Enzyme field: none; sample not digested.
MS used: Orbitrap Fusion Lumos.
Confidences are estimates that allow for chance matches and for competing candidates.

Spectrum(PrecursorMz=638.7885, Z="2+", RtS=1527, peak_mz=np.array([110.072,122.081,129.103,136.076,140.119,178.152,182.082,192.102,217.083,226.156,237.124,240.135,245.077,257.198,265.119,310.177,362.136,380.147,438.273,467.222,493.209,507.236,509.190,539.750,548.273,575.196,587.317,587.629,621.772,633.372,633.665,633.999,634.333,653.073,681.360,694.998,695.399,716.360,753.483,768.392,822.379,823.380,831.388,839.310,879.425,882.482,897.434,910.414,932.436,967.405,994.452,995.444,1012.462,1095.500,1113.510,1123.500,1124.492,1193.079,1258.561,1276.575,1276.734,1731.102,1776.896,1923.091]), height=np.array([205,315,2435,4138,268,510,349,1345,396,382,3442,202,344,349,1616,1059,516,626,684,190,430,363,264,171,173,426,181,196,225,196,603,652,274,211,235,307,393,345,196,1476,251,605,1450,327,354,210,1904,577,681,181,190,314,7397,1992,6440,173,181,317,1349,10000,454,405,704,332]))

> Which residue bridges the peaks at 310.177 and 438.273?
The two peaks differ by 128.096; this matches lysine (K), residue mass 128.095.

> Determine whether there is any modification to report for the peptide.
Modifications to report: none.

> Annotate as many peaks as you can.
m/z 1276.575: precursor+
m/z 1012.462: y8+
m/z 1113.510: y9+
m/z 136.076: imm(Y)
m/z 237.124: a2+
m/z 1095.500: b9+
m/z 897.434: y7+
m/z 265.119: b2+
m/z 768.392: y6+
m/z 310.177: y2+
m/z 438.273: y3+
m/z 380.147: b3+
m/z 362.136: b3-H2O+
m/z 217.083: int TD
m/z 879.425: y7-H2O+
m/z 257.198: int KK
m/z 182.082: y1+
m/z 245.077: int DE
m/z 839.310: b7+
m/z 995.444: y8-NH3+
m/z 509.190: b4+
m/z 681.360: y5+
m/z 994.452: y8-H2O+
m/z 967.405: b8+

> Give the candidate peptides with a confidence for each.
YTDESNEKKY 0.99